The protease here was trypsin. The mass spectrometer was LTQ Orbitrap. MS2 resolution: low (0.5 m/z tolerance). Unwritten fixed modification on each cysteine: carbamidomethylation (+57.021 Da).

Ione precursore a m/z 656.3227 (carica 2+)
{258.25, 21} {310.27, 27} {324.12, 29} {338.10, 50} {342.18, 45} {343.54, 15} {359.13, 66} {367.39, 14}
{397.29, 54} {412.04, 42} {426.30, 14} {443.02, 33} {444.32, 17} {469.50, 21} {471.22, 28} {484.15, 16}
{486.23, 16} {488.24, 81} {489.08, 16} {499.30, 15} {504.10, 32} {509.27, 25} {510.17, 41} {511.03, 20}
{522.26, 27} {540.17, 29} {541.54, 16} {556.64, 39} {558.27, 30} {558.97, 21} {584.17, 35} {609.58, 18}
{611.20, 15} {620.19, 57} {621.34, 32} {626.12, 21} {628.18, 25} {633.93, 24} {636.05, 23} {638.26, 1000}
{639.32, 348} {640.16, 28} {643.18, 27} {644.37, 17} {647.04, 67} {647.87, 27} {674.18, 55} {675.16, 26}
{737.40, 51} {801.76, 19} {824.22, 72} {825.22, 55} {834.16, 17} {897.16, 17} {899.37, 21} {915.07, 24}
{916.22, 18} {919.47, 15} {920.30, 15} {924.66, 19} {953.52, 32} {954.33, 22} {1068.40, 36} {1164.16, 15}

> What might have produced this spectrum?
* WGDESVPGSPFK[Label:13C(6)]	firm

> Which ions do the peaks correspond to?
359.13 is b3, 397.29 is y3, 488.24 is b4, 489.08 is b4 M+1, 638.26 is y6, 639.32 is y6 M+1, 674.18 is b6, 675.16 is b6 M+1, 737.40 is y7, 953.52 is y9, 954.33 is y9 M+1, 1068.40 is y10